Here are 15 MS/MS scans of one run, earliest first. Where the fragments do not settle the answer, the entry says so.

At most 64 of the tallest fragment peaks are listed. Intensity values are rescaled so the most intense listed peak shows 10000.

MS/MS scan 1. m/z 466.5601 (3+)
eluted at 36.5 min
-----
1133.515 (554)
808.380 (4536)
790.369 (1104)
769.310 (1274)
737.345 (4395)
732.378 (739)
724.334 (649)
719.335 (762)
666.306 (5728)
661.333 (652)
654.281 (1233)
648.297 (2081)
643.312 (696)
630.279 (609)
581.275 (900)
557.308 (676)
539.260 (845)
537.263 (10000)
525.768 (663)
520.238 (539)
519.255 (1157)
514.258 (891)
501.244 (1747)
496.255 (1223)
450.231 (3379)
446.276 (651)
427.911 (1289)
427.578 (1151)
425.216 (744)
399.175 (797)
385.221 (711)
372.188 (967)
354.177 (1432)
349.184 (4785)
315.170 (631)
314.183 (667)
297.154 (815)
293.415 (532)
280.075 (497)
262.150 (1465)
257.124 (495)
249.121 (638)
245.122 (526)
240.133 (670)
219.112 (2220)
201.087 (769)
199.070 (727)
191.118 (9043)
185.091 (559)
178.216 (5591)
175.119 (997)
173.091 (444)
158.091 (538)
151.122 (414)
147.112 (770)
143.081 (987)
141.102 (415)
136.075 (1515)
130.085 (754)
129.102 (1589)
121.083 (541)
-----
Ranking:
- AFEK(gg)AAESTSSR - near certain
Mods: a diglycine remnant of ubiquitin on K4
Theoretical neutral mass: 1396.6583 Da
Precursor error: +0.1 ppm
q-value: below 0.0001
Fragment annotation: internal AA 143.081, y1-NH3 158.091, internal AE-CO 173.091, y1 175.119, a2 191.118, internal AE 201.087, b2 219.112, y2-NH3 245.122, y2 262.150, internal K(gg)A 314.183, y3 349.184, internal EK(gg)-H2O 354.177, internal EK(gg) 372.188, internal K(gg)AA 385.221, y4 450.231, y5-H2O 519.255, y5-NH3 520.238, y9++ 525.768, y5 537.263, y10-H2O++ 581.275, b5-H2O 643.312, y6-H2O 648.297, b5 661.333, y6 666.306, y7-H2O 719.335, b6 732.378, y7 737.345, y8-H2O 790.369, y8 808.380

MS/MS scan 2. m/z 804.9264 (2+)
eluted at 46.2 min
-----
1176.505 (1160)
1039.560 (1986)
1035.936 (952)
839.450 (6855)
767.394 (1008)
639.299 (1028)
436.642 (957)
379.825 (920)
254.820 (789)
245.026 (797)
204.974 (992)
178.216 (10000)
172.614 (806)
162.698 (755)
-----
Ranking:
- GAVDGGLSIPHSTK(gg)R - toss-up
Fragment annotation: b8-H2O 639.299, y6 839.450, y8 1039.560

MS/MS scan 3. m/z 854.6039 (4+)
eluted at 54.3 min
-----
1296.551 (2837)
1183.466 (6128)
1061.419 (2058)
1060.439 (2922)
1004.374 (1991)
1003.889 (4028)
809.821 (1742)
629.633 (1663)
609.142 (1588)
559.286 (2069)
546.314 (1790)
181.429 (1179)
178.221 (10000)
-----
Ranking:
- K(gg)KDKDDDGGEDDDANC(cam)NLIC(cam)GDEYGPETR - long shot
- KK(gg)DKDDDGGEDDDANC(cam)NLIC(cam)GDEYGPETR - long shot
- KKDK(gg)DDDGGEDDDANC(cam)NLIC(cam)GDEYGPETR - long shot
Positional isomers that this scan does not fully resolve.
Fragment annotation, assuming the first: y5 559.286, b14++ 809.821, b17++ 1003.889, b18++ 1060.439, y10 1183.466, y11 1296.551

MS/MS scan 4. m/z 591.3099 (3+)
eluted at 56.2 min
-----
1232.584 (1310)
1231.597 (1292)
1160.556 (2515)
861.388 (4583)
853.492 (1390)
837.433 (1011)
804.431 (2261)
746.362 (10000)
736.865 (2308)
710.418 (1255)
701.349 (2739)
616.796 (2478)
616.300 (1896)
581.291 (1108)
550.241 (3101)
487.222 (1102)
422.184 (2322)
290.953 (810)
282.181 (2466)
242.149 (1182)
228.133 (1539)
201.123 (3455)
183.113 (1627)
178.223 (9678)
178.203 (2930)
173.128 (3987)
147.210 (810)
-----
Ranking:
- VTVAGLAGK(gg)DPVQC(cam)SR - near certain
Mods: a diglycine remnant of ubiquitin on K9 and carbamidomethylation on C14
Theoretical neutral mass: 1770.9047 Da
Precursor error: +1.8 ppm
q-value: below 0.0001
Fragment annotation: a2 173.128, b2-H2O 183.113, b2 201.123, internal VQ 228.133, internal AGL 242.149, b3-H2O 282.181, y3 422.184, y4 550.241, y10++ 616.300, y10++ M+1 616.796, y12++ 701.349, y13++ 736.865, y6 746.362, y7 861.388, y9 1160.556, y10 1231.597

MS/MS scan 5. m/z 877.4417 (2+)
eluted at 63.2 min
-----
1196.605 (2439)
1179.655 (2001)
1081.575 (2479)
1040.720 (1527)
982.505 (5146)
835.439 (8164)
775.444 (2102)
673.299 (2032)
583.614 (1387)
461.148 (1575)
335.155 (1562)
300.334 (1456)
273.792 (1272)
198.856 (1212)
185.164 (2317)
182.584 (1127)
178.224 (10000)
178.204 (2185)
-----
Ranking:
- LVTDEDVFPTK(gg)YGR - very likely
Mods: a diglycine remnant of ubiquitin on K11
Theoretical neutral mass: 1752.8683 Da
Precursor error: +0.3 ppm
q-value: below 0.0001
Fragment annotation: a2 185.164, internal TDED 461.148, b6 673.299, y6 835.439, y7 982.505, y8 1081.575, y9 1196.605

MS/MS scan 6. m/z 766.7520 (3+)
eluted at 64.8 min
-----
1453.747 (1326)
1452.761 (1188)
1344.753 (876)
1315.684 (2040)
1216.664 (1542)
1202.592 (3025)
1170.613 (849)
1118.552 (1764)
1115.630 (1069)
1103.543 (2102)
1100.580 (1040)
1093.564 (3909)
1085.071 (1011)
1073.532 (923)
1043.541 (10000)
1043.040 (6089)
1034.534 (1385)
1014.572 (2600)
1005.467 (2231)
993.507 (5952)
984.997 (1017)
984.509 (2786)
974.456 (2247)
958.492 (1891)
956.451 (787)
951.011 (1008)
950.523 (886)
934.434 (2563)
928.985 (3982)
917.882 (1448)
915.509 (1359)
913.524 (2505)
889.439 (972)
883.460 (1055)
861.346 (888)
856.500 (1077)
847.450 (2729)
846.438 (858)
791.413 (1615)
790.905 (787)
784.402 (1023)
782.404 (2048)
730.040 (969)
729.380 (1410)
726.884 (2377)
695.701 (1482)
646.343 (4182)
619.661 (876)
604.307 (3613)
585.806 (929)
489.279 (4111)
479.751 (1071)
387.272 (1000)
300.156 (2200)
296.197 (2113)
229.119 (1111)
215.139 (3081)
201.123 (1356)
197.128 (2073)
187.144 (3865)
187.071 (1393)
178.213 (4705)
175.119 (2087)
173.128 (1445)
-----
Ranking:
- GELVAK(gg)EIQTTTGNQQVLVR - very likely
Mods: a diglycine remnant of ubiquitin on K6
Theoretical neutral mass: 2297.2339 Da
Precursor error: +0.1 ppm
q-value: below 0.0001
Fragment annotation: y1 175.119, b2 187.071, b3 300.156, y3 387.272, y7 856.500, y8 913.524, y16++ 950.523, y9 1014.572, y11 1216.664

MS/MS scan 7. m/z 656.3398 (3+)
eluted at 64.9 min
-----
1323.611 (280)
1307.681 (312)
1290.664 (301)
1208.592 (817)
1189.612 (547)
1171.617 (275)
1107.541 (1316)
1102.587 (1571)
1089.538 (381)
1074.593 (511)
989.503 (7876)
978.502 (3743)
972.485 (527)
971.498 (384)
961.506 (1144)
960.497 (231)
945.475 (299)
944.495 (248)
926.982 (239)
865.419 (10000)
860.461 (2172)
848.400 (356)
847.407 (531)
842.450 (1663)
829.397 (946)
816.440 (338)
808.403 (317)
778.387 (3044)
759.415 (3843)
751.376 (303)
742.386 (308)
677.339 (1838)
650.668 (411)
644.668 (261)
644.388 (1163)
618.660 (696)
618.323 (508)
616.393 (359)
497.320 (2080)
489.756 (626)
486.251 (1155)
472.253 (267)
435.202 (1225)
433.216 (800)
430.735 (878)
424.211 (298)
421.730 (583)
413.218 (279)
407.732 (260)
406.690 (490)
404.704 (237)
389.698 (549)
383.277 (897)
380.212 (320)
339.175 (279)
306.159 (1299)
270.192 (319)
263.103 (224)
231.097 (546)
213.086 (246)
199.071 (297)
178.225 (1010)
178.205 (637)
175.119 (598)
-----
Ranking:
- RLLNFDTELSTK(gg)EMR - near certain
Mods: a diglycine remnant of ubiquitin on K12
Theoretical neutral mass: 1965.9942 Da
Precursor error: +1.7 ppm
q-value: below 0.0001
Fragment annotation: y1 175.119, internal TE-H2O 213.086, internal TE 231.097, internal FD 263.103, b2 270.192, y2 306.159, y4++ 339.175, b6++ 380.212, b3 383.277, y5++ 389.698, b7-H2O++ 421.730, y6-H2O++ 424.211, b7++ 430.735, y6++ 433.216, y3 435.202, b8-H2O++ 486.251, y7++ 489.756, b4 497.320, a5 616.393, b5 644.388, prec-NH3+++ 650.668, y4 677.339, b6-NH3 742.386, b6 759.415, y5 778.387, b7-H2O 842.450, y6-H2O 847.407, y6-NH3 848.400, b7 860.461, y6 865.419, y7-H2O 960.497, a8 961.506, b8-H2O 971.498, b8-NH3 972.485, y7 978.502, b8 989.503, a9 1074.593, y8-H2O 1089.538, b9 1102.587, y8 1107.541, b10-H2O 1171.617, b10 1189.612, y9 1208.592, b11 1290.664, y10 1323.611

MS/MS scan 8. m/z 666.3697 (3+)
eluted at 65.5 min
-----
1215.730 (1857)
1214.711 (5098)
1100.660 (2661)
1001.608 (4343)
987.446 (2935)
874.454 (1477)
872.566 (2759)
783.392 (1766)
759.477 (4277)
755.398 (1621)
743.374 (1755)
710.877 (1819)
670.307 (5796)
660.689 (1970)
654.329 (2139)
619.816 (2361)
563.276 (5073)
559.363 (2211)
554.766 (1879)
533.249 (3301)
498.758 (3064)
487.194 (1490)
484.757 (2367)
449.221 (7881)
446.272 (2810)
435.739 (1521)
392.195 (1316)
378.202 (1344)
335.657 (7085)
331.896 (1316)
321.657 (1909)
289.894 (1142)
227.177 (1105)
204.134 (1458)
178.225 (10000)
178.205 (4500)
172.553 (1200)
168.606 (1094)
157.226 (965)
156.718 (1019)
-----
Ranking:
- RDFNHINVELSLLGKK(gg) - toss-up
- RDFNHINVELSLLGK(gg)K - toss-up
Positional isomers that this scan does not fully resolve.
Fragment annotation, assuming the first: internal LL 227.177, b5++ 335.657, b6++ 392.195, y3 446.272, b7++ 449.221, b8++ 498.758, b4 533.249, b9-NH3++ 554.766, y4 559.363, b9++ 563.276, b10++ 619.816, b11-H2O++ 654.329, prec-NH3+++ 660.689, b5 670.307, b12-H2O++ 710.877, a6 755.398, y6 759.477, b6 783.392, y7 872.566, y8 1001.608, y9 1100.660, y10 1214.711

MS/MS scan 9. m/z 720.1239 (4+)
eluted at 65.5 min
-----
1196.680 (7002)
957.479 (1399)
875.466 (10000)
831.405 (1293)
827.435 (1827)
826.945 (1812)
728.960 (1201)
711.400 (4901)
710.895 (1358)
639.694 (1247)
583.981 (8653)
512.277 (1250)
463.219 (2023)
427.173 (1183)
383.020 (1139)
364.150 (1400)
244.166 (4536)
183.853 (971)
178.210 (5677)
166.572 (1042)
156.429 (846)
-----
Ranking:
- AEYVPSTPSPVPPSTPLLSAHSK(gg)TGSR - toss-up
Fragment annotation: b3 364.150, b4 463.219, y16+++ 583.981, y15++ 826.945, y16++ 875.466, y8 957.479

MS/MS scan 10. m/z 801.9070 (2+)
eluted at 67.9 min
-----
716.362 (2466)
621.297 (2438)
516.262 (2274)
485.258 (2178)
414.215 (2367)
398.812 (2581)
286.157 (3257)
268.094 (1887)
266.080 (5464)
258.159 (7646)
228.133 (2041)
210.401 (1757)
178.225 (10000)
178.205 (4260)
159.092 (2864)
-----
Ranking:
- WVQAQGALQK(gg)LC(cam)S - very likely
Mods: a diglycine remnant of ubiquitin on K10 and carbamidomethylation on C12
Theoretical neutral mass: 1601.7984 Da
Precursor error: +0.6 ppm
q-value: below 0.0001
Fragment annotation: immonium W 159.092, internal VQ 228.133, a2 258.159, y2 266.080, b2 286.157, b3 414.215, b4 485.258, internal K(gg)LC(cam) 516.262, y4 621.297

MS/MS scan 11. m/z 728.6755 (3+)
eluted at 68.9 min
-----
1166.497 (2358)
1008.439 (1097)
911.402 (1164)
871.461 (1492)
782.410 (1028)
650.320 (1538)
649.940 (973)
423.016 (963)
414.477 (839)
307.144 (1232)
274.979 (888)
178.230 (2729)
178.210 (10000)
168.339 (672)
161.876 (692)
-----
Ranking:
- K(gg)EDLISAFGTDDQTEIC(cam)K - very likely
Mods: a diglycine remnant of ubiquitin on K1 and carbamidomethylation on C17
Theoretical neutral mass: 2183.0052 Da
Precursor error: -0.3 ppm
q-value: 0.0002
Fragment annotation: y2 307.144, y5 650.320, b6-H2O 782.410, b7 871.461, y8 1008.439, y10 1166.497

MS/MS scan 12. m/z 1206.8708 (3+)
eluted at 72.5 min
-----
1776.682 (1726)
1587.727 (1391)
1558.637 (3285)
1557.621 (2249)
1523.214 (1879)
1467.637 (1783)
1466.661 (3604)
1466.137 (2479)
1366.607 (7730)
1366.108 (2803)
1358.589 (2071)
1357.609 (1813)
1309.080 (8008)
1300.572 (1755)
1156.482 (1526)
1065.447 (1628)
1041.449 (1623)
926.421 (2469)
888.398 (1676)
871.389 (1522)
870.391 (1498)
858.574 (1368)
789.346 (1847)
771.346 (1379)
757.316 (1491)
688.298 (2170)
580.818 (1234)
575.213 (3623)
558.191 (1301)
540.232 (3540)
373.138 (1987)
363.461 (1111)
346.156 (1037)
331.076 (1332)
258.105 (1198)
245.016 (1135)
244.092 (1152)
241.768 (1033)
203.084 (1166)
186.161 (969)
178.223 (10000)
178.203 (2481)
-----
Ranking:
- AMDQEITVNPQFVQK(gg)SMGSQEDDSGNKPSSYS - very likely
Mods: a diglycine remnant of ubiquitin on K15
Theoretical neutral mass: 3617.5886 Da
Precursor error: +0.5 ppm
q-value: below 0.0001
Fragment annotation: b2 203.084, internal DQ 244.092, internal DQE 373.138, y5 540.232, b5-NH3 558.191, b5 575.213, b6 688.298, b7-H2O 771.346, b7 789.346, b8-H2O 870.391, b8-NH3 871.389, y9 926.421, y10 1041.449, y11 1156.482, y23-NH3++ 1300.572, y23++ 1309.080, b12-NH3 1357.609, y24++ 1366.108, y24++ M+1 1366.607, b26-NH3++ 1467.637, y15 1557.621, y15 M+1 1558.637

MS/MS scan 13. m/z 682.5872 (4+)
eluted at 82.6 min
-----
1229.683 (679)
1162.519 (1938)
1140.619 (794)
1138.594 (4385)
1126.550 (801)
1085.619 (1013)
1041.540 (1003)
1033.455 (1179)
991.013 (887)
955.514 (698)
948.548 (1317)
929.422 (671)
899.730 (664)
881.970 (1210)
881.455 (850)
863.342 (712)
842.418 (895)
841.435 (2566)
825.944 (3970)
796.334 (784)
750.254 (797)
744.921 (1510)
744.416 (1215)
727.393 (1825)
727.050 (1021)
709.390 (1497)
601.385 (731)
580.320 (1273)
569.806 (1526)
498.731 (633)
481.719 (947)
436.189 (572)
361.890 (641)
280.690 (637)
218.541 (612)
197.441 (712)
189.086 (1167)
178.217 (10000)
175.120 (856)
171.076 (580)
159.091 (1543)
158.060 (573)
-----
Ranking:
- STMDNPTTTQYASLMHSFILK(gg)AR - very likely
Mods: a diglycine remnant of ubiquitin on K21
Theoretical neutral mass: 2726.3156 Da
Precursor error: +1.5 ppm
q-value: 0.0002
Fragment annotation: b2-H2O 171.076, y1 175.120, b2 189.086, y4 601.385, y18+++ 727.050, y12++ 744.416, y12++ M+1 744.921, y13++ 825.944, y14-NH3++ 881.455, y7 948.548, y16++ 991.013, y17++ 1041.540, y8 1085.619, y19-NH3++ 1138.594

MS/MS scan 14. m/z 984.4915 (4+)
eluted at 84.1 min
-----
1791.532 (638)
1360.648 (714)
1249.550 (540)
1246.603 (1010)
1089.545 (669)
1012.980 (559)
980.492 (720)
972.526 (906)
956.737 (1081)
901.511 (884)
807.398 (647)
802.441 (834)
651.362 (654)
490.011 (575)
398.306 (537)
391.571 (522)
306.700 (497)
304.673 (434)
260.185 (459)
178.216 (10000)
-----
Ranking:
- (pyro)-QM(ox)LQGKPLADTMRPDTLQDYFGQSK(gg)AVGQDTLLR - long shot
- (pyro)-QMLQGKPLADTM(ox)RPDTLQDYFGQSK(gg)AVGQDTLLR - long shot
- (pyro)-QM(ox)LQGK(gg)PLADTMRPDTLQDYFGQSKAVGQDTLLR - long shot
Positional isomers that this scan does not fully resolve.
Fragment annotation, assuming the first: y11++ 651.362, y7 802.441, y8 901.511, y33++++ 956.737

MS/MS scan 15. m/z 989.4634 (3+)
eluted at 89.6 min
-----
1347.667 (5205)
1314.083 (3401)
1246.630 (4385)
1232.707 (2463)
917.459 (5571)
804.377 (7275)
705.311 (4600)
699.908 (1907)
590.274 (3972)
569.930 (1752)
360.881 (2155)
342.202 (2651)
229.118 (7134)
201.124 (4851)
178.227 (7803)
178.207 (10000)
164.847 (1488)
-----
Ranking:
- DLLSNEDAADDAFK(gg)TSELIVDGQEEK - very likely
Mods: a diglycine remnant of ubiquitin on K14
Theoretical neutral mass: 2965.3676 Da
Precursor error: +0.2 ppm
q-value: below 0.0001
Fragment annotation: a2 201.124, b2 229.118, b3 342.202, y5 590.274, y6 705.311, y7 804.377, y8 917.459, y11 1246.630, y12 1347.667

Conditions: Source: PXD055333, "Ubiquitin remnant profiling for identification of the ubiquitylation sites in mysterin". Derived from Homo sapiens. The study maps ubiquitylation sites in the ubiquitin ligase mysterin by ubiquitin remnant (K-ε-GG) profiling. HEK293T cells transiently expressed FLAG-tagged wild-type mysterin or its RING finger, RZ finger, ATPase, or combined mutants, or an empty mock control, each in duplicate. HEK293T lysates trypsin-digested; K-ε-GG ubiquitin remnant peptides enriched (PTMScan kit); EASY-nLC 1200 C18 120-min gradient; Orbitrap Fusion Lumos DDA, HCD 30%. Experimental condition: strain: HEK293T; material: cells; genotype: mysterin RZ finger mutant (H4509A) overexpression; extract: K-ε-GG ubiquitin remnant peptide enrichment. Proteins were proteolysed with trypsin. Precursors were fragmented using HCD; instrument: Orbitrap Fusion Lumos.